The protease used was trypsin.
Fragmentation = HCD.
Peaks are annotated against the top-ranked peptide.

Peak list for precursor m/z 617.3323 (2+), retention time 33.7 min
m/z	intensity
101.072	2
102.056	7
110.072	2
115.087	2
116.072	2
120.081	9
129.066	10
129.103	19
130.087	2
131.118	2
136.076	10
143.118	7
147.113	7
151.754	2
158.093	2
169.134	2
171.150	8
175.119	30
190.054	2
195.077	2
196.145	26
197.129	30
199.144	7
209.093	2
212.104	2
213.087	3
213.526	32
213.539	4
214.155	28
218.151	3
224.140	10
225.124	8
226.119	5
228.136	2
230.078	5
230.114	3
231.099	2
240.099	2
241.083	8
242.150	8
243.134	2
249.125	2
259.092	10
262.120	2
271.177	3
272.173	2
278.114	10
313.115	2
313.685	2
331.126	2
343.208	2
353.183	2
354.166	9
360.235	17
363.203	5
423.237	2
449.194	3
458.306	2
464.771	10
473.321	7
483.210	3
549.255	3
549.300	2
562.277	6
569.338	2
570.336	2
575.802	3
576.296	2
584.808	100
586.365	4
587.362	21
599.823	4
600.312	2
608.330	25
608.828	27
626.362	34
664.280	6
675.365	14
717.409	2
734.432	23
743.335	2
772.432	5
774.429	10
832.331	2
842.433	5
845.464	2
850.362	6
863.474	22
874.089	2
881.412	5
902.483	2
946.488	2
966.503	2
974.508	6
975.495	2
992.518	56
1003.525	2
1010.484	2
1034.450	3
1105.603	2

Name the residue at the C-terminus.
Arginine, written R.

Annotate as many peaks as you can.
m/z 175.12: y1 +R
m/z 360.24: y3 +GK
m/z 473.32: y4 +I
m/z 587.36: y5 +N
m/z 734.43: y6 +F
m/z 863.47: y7 +E
m/z 992.52: y8 +E
m/z 1105.60: y9 +I
m/z 242.15: b2 +QI
m/z 158.09: y1-NH3
m/z 343.21: y3-NH3
m/z 570.34: y5-NH3
m/z 717.41: y6-NH3
m/z 845.46: y7-H2O
m/z 423.24: y7-H2O++
m/z 974.51: y8-H2O
m/z 975.50: y8-NH3
m/z 224.14: b2-H2O
m/z 225.12: b2-NH3
m/z 353.18: b3-H2O
m/z 354.17: b3-NH3
m/z 483.21: b4-NH3
m/z 743.34: b6-H2O
m/z 101.07: a1
m/z 214.16: a2
m/z 608.33: prec-H2O++
m/z 102.06: Imm-E
m/z 120.08: Imm-F
m/z 608.83: prec-H2O++ 13C

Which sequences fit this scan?
QIEEFNIGKR [confident, 99%]

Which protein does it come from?
Small ribosomal subunit protein uS9m (MRPS9, P82933, Homo sapiens), residues 77 to 86.

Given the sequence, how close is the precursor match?
The calculated m/z equals 617.3329; accordingly, the error equals -1.0 ppm.

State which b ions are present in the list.
b2.

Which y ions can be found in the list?
y1, y3, y4, y5, y6, y7, y8 and y9.